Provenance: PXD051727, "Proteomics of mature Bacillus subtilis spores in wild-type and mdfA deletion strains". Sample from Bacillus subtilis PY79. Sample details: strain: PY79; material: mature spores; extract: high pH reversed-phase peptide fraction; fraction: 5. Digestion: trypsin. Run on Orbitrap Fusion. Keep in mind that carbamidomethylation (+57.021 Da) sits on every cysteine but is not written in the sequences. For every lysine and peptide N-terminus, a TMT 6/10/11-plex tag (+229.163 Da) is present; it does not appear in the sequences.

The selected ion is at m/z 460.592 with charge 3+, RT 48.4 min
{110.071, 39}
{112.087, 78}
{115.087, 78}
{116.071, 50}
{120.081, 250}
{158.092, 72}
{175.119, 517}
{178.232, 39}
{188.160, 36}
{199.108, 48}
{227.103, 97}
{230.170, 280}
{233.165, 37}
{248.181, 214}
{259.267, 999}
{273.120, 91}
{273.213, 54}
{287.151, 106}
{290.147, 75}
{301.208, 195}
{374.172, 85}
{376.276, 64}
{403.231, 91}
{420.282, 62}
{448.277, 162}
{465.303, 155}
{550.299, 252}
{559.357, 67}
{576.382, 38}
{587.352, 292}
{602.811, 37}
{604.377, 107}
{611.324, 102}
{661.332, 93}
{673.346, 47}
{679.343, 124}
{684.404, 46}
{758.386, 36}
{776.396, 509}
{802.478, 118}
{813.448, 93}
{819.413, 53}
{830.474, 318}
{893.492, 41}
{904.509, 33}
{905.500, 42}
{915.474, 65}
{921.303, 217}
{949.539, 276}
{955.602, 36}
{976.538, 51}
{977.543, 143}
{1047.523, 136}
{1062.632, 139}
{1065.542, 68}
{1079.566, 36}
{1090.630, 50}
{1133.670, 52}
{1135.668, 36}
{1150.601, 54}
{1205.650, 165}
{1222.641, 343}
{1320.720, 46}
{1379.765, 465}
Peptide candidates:
1) AFRPEFIN[Deamidated]R [0.99]
Mods: deamidation on N8 | Formula: C61[13C]4H99N16[15N]O16 | Theoretical neutral mass: 1378.7560 Da | Matched intensity: 60% | Bonds covered: 8 of 8 | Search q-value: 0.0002 | Protein match: Negative regulator of genetic competence ClpC/MecB (clpC, P37571) | Protein positions: 696-704 | Protein's organism: Bacillus subtilis
What each peak is:
{110.071, 39} [?]
{112.087, 78} [imm(R-17)]
{115.087, 78} [?]
{116.071, 50} [?]
{120.081, 250} [imm(F)]
{158.092, 72} [y1-17]
{175.119, 517} [y1]
{178.232, 39} [?]
{188.160, 36} [?]
{199.108, 48} [internal PE-28]
{227.103, 97} [internal PE]
{230.170, 280} [intact tag]
{233.165, 37} [?]
{248.181, 214} [?]
{259.267, 999} [?]
{273.120, 91} [y2-17]
{273.213, 54} [a1]
{287.151, 106} [?]
{290.147, 75} [y2]
{301.208, 195} [b1]
{374.172, 85} [internal PEF]
{376.276, 64} [?]
{403.231, 91} [y3]
{420.282, 62} [a2]
{448.277, 162} [b2]
{465.303, 155} [?]
{550.299, 252} [y4]
{559.357, 67} [?]
{576.382, 38} [a3]
{587.352, 292} [b3-17]
{602.811, 37} [?]
{604.377, 107} [b3]
{611.324, 102} [?]
{661.332, 93} [y5-18]
{673.346, 47} [?]
{679.343, 124} [y5]
{684.404, 46} [b4-17]
{758.386, 36} [y6-18]
{776.396, 509} [y6]
{802.478, 118} [a5]
{813.448, 93} [b5-17]
{819.413, 53} [?]
{830.474, 318} [b5]
{893.492, 41} [?]
{904.509, 33} [?]
{905.500, 42} [?]
{915.474, 65} [y7-17]
{921.303, 217} [?]
{949.539, 276} [?]
{955.602, 36} [?]
{976.538, 51} [?]
{977.543, 143} [b6]
{1047.523, 136} [?]
{1062.632, 139} [a7]
{1065.542, 68} [?]
{1079.566, 36} [y8]
{1090.630, 50} [b7]
{1133.670, 52} [?]
{1135.668, 36} [?]
{1150.601, 54} [?]
{1205.650, 165} [b8]
{1222.641, 343} [?]
{1320.720, 46} [?]
{1379.765, 465} [precursor]